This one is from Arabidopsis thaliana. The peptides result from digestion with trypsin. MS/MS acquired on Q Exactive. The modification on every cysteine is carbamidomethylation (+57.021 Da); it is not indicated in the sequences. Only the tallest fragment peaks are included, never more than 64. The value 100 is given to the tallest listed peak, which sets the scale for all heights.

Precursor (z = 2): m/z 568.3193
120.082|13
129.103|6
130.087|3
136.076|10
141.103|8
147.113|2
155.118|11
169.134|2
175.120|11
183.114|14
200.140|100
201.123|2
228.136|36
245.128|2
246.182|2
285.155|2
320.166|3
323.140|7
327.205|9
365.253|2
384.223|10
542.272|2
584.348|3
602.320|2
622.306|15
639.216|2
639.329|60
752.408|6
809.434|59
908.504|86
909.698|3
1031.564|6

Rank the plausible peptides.
NIVGIPFGYR
Reliability: 99%

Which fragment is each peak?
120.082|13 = imm F
129.103|6 = none
130.087|3 = none
136.076|10 = imm Y
141.103|8 = none
147.113|2 = none
155.118|11 = none
169.134|2 = none
175.120|11 = y1
183.114|14 = none
200.140|100 = a2
201.123|2 = none
228.136|36 = b2
245.128|2 = int. PF
246.182|2 = none
285.155|2 = none
320.166|3 = y5^2
323.140|7 = none
327.205|9 = b3
365.253|2 = none
384.223|10 = b4
542.272|2 = y4
584.348|3 = none
602.320|2 = none
622.306|15 = y5-17
639.216|2 = none
639.329|60 = y5
752.408|6 = y6
809.434|59 = y7
908.504|86 = y8
909.698|3 = none
1031.564|6 = none

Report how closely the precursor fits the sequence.
The error is +4.8 ppm relative to the theoretical m/z of 568.3166.

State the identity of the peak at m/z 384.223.
m/z 384.223 is b4: the first 4 residues (NIVG), charge 1+.

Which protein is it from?
ATP-dependent 6-phosphofructokinase 5, chloroplastic (PFK5, Q8VYN6), residues 212 to 221 (other genes whose proteins hold it: 1).

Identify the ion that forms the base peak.
m/z 200.140 corresponds to a2, i.e. the first 2 residues (NI), charge 1+, minus CO.